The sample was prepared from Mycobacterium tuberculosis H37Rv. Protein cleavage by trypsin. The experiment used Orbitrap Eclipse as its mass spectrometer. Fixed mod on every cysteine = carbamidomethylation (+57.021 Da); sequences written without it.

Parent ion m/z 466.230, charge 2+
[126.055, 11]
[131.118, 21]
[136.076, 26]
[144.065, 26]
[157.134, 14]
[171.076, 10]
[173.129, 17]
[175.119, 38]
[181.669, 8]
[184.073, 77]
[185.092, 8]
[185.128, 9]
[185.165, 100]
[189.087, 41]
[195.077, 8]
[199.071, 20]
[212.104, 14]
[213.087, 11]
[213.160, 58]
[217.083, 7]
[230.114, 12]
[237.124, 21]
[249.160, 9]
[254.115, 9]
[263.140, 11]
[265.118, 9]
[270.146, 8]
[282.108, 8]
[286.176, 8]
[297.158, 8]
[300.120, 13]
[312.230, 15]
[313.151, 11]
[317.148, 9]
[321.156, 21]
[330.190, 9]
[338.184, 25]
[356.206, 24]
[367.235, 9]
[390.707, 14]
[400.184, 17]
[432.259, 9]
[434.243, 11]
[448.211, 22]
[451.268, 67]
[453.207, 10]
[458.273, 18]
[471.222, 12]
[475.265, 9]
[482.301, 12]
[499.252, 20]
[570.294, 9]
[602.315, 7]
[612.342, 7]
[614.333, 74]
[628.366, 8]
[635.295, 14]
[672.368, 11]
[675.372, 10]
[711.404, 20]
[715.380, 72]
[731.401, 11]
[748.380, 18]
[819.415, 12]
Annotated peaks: y1 (175.119), y2 (338.184), y3 (451.268), y4 (614.333), y5 (715.380), b2 (217.083), y2-NH3 (321.156), y3-NH3 (434.243), b2-H2O (199.071), b3-H2O (300.120), a2 (189.087), Imm-Y (136.076)
Top candidate: DTTYLYR (confidence 99%)
Theoretical neutral mass: 930.4447 Da
Backbone bonds with an ion: 5 of 6
Organism: Mycobacterium tuberculosis
Neutral mass: 930.445 Da
Probable co-eluting peptide: LALCQATR (2+), giving b2 (185.128), y4 (475.265), y5 (635.295), y6 (748.380), y7 (819.415)